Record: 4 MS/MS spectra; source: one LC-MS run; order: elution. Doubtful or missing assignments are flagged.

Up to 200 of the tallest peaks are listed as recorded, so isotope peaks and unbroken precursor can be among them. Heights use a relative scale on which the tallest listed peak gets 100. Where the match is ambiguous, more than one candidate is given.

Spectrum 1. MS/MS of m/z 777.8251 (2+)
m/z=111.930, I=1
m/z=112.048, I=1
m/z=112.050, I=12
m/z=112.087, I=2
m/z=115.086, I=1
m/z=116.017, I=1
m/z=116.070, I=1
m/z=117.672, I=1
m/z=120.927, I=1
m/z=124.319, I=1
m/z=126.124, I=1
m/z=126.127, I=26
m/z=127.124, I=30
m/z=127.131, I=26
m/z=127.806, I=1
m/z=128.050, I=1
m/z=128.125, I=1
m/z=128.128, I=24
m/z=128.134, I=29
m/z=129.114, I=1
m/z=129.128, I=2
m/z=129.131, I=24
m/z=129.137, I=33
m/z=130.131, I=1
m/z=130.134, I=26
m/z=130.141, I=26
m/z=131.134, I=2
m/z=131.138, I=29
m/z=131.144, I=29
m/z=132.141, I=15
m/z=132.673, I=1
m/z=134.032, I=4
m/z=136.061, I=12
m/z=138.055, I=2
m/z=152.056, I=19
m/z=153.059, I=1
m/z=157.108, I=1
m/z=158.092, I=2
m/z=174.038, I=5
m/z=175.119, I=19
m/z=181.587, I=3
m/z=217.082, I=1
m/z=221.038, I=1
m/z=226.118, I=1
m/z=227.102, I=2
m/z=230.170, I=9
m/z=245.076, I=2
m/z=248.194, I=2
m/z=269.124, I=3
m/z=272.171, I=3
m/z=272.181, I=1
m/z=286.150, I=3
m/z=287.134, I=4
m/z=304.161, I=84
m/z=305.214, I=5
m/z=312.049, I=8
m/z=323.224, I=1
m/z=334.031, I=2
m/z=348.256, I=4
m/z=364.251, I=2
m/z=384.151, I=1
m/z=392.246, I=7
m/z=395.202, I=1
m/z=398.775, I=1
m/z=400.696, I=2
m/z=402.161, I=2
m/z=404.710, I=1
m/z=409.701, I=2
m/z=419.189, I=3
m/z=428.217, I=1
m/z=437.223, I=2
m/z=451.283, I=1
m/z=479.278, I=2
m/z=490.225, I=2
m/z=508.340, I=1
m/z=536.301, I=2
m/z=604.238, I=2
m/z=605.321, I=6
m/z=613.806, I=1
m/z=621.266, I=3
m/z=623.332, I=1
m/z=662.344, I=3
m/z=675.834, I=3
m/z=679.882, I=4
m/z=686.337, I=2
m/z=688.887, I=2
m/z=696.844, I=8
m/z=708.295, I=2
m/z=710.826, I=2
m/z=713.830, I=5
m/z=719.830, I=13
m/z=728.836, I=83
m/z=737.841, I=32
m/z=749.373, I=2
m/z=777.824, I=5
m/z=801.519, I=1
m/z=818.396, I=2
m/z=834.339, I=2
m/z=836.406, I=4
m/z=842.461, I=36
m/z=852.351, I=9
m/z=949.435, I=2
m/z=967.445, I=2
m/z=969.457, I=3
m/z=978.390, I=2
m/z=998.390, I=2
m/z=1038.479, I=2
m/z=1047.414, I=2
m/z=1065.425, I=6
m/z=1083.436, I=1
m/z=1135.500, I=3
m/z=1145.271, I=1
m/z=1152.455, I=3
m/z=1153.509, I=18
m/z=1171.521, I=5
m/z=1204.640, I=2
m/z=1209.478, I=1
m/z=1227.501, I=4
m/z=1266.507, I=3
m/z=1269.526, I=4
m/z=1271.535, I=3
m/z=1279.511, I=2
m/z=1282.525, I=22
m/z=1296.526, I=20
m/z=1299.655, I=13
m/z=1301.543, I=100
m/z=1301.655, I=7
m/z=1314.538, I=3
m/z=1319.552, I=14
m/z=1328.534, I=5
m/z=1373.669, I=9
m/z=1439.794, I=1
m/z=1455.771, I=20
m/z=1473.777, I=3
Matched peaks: y1 (175.119) | y2 (304.161) | y3 (419.189) | y4 (490.225) | y5 (621.266) | y6 (708.295) | y8 (852.351) | b1 (392.246) | b2 (479.278) | b3 (536.301) | b8 (1065.425) | y1-H2O (157.108) | y1-NH3 (158.092) | y2-H2O (286.150) | y2-NH3 (287.134) | y3-NH3 (402.161) | y5-NH3 (604.238) | y8-H2O (834.339) | y10-H3PO4 (978.390) | b4-H3PO4 (605.321) | b5-H3PO4 (662.344) | b6-H3PO4 (749.373) | b7-H3PO4 (836.406) | b8-H3PO4 (967.445) | b8-H2O (1047.414) | b9-H3PO4 (1038.479) | b10-H3PO4 (1153.509) | a1 (364.251) | a2 (451.283) | p-H3PO4²⁺ (728.836) | p²⁺ (777.824) | immonium R-NH3 (112.087) | immonium R (129.114) | tag ion (305.214) | reporter (126.124) | reporter (126.127) | reporter (127.124) | reporter (127.131) | reporter (128.125) | reporter (128.128) | reporter (128.134) | reporter (129.128) | reporter (129.131) | reporter (129.137) | reporter (130.131) | reporter (130.134) | reporter (130.141) | reporter (131.134) | reporter (131.138) | reporter (131.144) | reporter (132.141)
ID: [TMTpro]-SSGS[Phospho]GSSMADER
Posterior probability: 80%
Could also be: [TMTpro]-SSGSGS[Phospho]SMADER (20%)

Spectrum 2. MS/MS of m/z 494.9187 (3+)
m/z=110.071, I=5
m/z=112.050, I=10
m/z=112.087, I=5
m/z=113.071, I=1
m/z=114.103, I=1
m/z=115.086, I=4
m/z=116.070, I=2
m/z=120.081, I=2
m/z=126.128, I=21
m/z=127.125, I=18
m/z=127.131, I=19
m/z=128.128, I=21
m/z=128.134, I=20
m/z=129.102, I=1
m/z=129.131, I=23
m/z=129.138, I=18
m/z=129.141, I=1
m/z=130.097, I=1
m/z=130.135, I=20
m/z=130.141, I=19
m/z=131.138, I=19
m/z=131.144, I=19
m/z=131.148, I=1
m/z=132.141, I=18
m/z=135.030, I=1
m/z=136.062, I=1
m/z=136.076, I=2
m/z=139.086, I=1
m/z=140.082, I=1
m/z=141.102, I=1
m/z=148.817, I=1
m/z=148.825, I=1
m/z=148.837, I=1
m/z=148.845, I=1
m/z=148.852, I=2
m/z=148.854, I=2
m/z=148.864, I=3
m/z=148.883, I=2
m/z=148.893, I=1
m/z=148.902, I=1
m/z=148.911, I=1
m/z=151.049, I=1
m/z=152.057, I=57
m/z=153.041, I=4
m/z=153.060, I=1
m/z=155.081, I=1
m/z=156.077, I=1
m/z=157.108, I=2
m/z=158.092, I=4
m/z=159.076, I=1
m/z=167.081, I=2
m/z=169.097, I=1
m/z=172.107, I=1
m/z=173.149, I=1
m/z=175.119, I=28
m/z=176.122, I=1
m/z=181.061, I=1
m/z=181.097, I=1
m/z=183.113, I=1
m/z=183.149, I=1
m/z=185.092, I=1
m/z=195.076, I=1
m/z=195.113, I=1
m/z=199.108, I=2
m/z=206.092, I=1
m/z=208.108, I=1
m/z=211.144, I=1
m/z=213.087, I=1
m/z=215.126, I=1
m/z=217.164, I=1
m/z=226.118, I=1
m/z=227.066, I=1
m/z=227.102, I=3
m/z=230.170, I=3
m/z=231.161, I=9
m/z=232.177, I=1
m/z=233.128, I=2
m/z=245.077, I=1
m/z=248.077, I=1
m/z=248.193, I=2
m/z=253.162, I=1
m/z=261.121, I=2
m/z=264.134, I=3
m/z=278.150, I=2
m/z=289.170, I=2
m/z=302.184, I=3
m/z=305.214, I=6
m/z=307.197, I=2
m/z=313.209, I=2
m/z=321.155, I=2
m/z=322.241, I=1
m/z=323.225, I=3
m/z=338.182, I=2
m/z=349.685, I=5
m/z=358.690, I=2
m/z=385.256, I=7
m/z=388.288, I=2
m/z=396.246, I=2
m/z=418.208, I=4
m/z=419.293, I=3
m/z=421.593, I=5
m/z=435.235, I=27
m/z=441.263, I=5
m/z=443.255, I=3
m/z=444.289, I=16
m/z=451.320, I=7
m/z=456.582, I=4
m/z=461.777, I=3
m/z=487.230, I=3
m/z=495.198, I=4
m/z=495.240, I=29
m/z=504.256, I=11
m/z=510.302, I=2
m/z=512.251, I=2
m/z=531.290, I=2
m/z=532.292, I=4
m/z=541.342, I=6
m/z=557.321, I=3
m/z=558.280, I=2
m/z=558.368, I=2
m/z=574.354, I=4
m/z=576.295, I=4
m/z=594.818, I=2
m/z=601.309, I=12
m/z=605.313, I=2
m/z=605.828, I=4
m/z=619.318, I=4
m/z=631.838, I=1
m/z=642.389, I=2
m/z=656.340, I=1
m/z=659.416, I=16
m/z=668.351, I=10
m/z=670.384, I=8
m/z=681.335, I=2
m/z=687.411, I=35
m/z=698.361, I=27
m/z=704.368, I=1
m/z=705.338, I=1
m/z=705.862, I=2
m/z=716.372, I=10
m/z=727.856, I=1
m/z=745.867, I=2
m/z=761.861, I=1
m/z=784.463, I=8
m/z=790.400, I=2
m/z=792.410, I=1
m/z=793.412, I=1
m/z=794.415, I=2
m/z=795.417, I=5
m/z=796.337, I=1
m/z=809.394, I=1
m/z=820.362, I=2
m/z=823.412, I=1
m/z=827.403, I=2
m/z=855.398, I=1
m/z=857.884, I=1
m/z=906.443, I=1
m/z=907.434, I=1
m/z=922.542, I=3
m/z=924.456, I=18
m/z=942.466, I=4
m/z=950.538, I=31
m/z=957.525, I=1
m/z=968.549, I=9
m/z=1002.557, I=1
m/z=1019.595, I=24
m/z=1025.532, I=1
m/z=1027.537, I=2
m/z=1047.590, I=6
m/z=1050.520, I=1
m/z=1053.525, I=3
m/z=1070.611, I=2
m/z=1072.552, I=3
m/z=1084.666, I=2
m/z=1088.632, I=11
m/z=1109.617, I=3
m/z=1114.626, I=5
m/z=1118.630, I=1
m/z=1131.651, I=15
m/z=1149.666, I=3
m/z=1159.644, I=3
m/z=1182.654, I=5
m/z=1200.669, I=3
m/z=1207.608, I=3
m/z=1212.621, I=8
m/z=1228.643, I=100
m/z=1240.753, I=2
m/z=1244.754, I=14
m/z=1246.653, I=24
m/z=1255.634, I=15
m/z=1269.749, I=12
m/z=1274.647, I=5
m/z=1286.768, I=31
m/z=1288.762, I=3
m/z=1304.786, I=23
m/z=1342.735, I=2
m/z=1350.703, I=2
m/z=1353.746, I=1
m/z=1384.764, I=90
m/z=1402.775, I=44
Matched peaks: y1 (175.119) | y2 (338.182) | y3 (435.235) | y6 (796.337) | b1²⁺ (231.161) | b2 (558.368) | b3 (687.411) | b4 (784.463) | b5²⁺ (441.263) | y1-H2O (157.108) | y1-NH3 (158.092) | y2-NH3 (321.155) | y3-NH3 (418.208) | y4-H3PO4 (504.256) | y5-H3PO4 (601.309) | y6-H3PO4 (698.361) | y6-H3PO4²⁺ (349.685) | y7-H3PO4 (827.403) | y8-H3PO4 (924.456) | b2-NH3 (541.342) | b3-NH3 (670.384) | b6-H3PO4 (950.538) | b7-H3PO4 (1047.590) | b8-H3PO4²⁺ (605.828) | a3 (659.416) | immonium R-NH3 (112.087) | immonium Y (136.076) | tag ion (305.214) | reporter (126.128) | reporter (127.125) | reporter (127.131) | reporter (128.128) | reporter (128.134) | reporter (129.131) | reporter (129.138) | reporter (129.141) | reporter (130.135) | reporter (130.141) | reporter (131.138) | reporter (131.144) | reporter (131.148) | reporter (132.141) | y1 M+1 (176.122)
ID: [TMTpro]-RPEPPS[Phospho]PYR
Posterior probability: 99%
Could also be: n/a

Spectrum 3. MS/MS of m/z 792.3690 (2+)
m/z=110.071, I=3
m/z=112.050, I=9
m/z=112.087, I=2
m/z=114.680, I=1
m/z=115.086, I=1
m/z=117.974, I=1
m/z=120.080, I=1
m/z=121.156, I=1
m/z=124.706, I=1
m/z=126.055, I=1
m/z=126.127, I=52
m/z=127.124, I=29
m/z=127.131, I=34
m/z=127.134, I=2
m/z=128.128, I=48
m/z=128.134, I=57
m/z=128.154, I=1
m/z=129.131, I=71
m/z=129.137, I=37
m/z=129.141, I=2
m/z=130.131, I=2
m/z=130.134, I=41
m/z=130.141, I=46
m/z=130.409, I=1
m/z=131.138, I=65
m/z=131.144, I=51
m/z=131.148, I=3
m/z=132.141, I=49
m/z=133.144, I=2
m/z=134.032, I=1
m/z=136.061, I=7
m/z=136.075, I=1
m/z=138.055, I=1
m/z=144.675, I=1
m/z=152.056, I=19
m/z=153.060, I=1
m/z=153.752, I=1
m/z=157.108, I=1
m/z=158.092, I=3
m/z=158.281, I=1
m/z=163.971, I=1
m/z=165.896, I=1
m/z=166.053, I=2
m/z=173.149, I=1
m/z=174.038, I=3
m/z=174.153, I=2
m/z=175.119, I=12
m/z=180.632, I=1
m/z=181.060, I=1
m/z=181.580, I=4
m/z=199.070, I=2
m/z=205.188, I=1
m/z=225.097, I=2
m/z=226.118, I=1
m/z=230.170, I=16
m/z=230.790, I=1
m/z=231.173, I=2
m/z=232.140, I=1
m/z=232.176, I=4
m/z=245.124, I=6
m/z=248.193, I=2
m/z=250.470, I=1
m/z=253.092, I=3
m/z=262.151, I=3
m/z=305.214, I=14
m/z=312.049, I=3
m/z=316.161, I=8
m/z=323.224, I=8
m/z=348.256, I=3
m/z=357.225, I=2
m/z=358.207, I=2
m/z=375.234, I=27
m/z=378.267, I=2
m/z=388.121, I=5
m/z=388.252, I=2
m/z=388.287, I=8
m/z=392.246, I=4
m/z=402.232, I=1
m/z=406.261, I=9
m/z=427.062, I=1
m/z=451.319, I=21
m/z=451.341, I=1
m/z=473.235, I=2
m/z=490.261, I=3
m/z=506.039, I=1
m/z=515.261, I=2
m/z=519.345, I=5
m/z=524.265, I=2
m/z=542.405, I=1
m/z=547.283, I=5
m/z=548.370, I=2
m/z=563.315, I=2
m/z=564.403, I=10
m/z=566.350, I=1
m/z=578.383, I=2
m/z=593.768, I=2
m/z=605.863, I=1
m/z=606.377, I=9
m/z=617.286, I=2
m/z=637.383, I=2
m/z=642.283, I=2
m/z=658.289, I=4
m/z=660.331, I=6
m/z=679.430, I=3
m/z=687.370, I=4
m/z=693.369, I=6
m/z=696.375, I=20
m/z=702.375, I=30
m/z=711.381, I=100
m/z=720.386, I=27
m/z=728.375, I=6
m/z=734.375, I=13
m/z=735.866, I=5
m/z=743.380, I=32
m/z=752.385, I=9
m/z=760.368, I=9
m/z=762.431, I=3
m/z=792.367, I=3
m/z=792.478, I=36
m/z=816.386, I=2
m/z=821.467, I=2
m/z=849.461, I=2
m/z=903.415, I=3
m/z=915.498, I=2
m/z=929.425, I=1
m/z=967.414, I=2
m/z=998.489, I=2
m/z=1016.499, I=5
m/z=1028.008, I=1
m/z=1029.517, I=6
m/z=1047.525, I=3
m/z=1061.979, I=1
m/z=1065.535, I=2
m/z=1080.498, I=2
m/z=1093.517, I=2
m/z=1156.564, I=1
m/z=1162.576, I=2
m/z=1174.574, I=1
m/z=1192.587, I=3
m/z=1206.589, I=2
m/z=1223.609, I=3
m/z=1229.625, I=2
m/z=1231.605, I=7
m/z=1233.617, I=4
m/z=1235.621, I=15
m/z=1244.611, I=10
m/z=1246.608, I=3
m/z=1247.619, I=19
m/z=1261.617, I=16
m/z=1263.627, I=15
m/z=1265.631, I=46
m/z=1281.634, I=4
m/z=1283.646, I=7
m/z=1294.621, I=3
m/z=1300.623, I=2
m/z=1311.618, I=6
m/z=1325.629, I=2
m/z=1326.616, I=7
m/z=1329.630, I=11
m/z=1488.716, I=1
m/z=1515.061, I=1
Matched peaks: y1 (175.119) | y2 (262.151) | y3 (375.234) | y4 (490.261) | b1 (406.261) | b2 (519.345) | b3 (606.377) | y1-H2O (157.108) | y1-NH3 (158.092) | y2-NH3 (245.124) | y3-H2O (357.225) | y3-NH3 (358.207) | y4-NH3 (473.235) | y6-CH4SO (660.331) | y9-H3PO4 (967.414) | y10-H3PO4 (1080.498) | b5-H3PO4 (762.431) | b6-H3PO4 (849.461) | b6-H2O (929.425) | a1 (378.267) | a3 (578.383) | p-H3PO4²⁺ (743.380) | p-CH4SO²⁺ (760.368) | p²⁺ (792.367) | immonium R-NH3 (112.087) | tag ion (305.214) | reporter (126.127) | reporter (127.124) | reporter (127.131) | reporter (127.134) | reporter (128.128) | reporter (128.134) | reporter (129.131) | reporter (129.137) | reporter (129.141) | reporter (130.131) | reporter (130.134) | reporter (130.141) | reporter (131.138) | reporter (131.144) | reporter (131.148) | reporter (132.141) | reporter (133.144)
ID: [TMTpro]-TLSSS[Phospho]SM[Oxidation]DLSR
Posterior probability: 45%
Could also be: [TMTpro]-TLSS[Phospho]SSM[Oxidation]DLSR (40%); [TMTpro]-TLSSSS[Phospho]M[Oxidation]DLSR (10%)

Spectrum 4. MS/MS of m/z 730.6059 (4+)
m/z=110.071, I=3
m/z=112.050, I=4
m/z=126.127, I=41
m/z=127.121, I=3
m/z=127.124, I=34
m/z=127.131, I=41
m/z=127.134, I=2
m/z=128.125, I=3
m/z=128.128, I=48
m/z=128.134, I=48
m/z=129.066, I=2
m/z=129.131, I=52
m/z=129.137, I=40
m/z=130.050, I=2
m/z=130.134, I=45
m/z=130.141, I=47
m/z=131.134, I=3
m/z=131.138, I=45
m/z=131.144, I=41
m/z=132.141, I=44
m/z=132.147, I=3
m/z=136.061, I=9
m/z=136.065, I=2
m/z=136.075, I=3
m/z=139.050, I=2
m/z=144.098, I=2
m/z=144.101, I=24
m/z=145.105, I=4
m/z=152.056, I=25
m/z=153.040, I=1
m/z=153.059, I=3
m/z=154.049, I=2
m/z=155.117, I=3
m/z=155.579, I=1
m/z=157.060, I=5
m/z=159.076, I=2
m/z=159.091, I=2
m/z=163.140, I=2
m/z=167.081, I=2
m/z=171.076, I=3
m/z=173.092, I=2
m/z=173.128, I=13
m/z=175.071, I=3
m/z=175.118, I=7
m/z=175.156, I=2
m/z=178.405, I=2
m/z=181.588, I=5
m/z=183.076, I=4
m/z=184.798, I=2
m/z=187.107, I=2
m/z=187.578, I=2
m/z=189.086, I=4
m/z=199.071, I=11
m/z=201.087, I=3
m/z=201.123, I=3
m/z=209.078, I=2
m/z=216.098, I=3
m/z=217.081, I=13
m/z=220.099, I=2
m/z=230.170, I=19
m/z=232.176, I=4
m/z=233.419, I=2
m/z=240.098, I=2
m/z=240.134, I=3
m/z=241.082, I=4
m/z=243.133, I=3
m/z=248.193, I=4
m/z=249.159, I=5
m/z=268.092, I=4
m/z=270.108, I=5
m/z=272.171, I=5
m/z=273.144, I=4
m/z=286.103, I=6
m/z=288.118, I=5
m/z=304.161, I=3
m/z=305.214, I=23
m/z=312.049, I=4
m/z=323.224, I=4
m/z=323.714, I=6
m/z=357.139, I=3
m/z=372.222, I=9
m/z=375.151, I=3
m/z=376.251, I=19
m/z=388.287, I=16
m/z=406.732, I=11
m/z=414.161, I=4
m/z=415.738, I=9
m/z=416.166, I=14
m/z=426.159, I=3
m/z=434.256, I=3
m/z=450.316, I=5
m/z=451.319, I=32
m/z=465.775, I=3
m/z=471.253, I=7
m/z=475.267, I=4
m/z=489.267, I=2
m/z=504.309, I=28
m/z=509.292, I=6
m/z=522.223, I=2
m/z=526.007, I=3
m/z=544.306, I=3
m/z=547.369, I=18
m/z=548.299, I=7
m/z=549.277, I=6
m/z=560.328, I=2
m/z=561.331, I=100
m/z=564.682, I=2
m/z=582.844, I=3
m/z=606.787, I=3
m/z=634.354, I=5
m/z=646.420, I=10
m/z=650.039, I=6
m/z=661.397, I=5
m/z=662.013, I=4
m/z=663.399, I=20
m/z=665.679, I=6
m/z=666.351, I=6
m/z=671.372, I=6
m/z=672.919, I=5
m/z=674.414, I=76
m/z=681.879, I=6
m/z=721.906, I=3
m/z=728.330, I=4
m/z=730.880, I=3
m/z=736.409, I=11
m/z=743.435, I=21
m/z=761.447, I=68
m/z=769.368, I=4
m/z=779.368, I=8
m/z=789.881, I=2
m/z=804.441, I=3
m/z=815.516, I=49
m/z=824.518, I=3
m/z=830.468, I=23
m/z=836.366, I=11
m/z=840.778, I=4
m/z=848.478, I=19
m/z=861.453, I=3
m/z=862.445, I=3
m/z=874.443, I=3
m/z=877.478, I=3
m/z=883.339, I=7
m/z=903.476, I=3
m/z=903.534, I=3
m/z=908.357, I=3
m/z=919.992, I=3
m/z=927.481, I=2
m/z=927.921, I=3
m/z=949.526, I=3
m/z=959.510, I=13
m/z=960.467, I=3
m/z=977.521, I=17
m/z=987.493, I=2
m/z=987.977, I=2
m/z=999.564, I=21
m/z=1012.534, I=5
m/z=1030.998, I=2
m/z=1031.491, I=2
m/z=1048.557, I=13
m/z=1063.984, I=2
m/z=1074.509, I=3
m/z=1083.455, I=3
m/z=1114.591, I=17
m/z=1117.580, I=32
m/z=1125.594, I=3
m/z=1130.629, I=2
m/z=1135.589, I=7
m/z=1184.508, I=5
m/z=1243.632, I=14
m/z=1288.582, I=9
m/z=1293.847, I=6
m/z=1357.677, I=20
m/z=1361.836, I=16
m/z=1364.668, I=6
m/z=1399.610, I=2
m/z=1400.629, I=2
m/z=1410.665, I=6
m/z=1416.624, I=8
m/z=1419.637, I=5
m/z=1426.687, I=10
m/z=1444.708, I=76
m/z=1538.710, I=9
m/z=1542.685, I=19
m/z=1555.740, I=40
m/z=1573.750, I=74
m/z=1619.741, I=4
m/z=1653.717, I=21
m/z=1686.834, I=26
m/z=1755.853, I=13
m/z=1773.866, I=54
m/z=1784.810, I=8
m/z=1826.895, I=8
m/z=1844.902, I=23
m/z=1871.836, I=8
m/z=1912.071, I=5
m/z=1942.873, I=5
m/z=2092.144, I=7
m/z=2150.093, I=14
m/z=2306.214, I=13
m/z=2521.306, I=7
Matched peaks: y1 (451.319) | y4 (815.516) | y5²⁺ (465.775) | y6²⁺ (549.277) | y7²⁺ (606.787) | y9²⁺ (728.330) | y10 (1542.685) | y11²⁺ (836.366) | y12 (1784.810) | y13 (1871.836) | y14 (1942.873) | b1 (376.251) | b2 (504.309) | b3 (561.331) | b4 (674.414) | b5 (761.447) | b6 (848.478) | b7 (977.521) | b8 (1048.557) | b9 (1135.589) | y6-H3PO4 (999.564) | y7-H3PO4 (1114.591) | y8-H3PO4 (1243.632) | y9-H3PO4 (1357.677) | y10-H3PO4 (1444.708) | y11-H3PO4 (1573.750) | y11-H2O (1653.717) | y12-H3PO4 (1686.834) | y13-H3PO4 (1773.866) | y14-H3PO4 (1844.902) | y16-H3PO4²⁺ (1030.998) | y17-H3PO4²⁺ (1074.509) | b3-NH3 (544.306) | b5-H2O (743.435) | b6-H2O (830.468) | b7-H2O (959.510) | b9-H2O (1117.580) | a4 (646.420) | a7 (949.526) | internal-SS-H2O (157.060) | internal-AS (159.076) | internal-EA-CO (173.092) | internal-LS-CO (173.128) | internal-SS (175.071) | internal-EA-H2O (183.076) | internal-SE-CO (189.086) | internal-SE-H2O (199.071) | internal-EA (201.087) | internal-LS (201.123) | internal-SE (217.081) | internal-IE (243.133) | internal-SEA-H2O (270.108) | internal-SEA (288.118) | internal-SSEA (375.151) | immonium H (110.071) | tag ion (305.214) | reporter (126.127) | reporter (127.121) | reporter (127.124) | reporter (127.131) | reporter (127.134) | reporter (128.125) | reporter (128.128) | reporter (128.134) | reporter (129.131) | reporter (129.137) | reporter (130.134) | reporter (130.141) | reporter (131.134) | reporter (131.138) | reporter (131.144) | reporter (132.141) | reporter (132.147) | y16-H3PO4²⁺ M+1 (1031.491)
ID: [TMTpro]-AQGLSSEASIESNEDS[Phospho]DHARK[TMTpro]
Posterior probability: 99%
Could also be: n/a

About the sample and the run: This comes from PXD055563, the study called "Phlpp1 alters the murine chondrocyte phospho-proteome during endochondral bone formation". The specimen is from Mus musculus. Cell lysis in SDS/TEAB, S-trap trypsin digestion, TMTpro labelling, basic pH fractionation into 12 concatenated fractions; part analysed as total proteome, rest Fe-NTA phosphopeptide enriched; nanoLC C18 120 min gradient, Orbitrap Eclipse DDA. Experimental condition: material: chondrocytes; extract: phosphopeptide enriched (Fe-NTA); fraction: 02. The proteins had been digested by trypsin.